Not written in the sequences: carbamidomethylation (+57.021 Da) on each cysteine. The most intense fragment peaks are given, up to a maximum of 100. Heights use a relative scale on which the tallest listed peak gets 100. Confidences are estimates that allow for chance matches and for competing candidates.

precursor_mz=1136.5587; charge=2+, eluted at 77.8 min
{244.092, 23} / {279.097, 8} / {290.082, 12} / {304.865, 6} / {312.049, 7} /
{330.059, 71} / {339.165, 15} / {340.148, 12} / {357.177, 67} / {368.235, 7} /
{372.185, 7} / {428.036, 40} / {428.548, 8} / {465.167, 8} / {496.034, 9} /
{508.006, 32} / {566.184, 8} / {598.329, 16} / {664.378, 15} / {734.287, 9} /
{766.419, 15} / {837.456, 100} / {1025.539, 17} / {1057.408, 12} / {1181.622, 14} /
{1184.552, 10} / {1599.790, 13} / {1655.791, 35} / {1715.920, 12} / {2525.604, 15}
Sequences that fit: {"QDLIFGCEQGVDFVAASFIR": "fairly high"}
Modifications: only the fixed ones
Precursor error: +1.5 ppm
Explained intensity: 32%
Cleavages seen: 6 of 19
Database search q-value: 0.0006
Precursor neutral mass: 2271.103 Da
Order not fixed by the main ion series: Q1-D2, I4-F5, G6-Q9, G10-V11, D12-V14, A15-R20
Peak identities: 357.177 b3, 1655.791 y15, 244.092 b2, 1025.539 y9, 664.378 y6, 339.165 b3-H2O, 1181.622 y11, 340.148 b3-NH3

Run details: Peptides were produced with trypsin as the protease.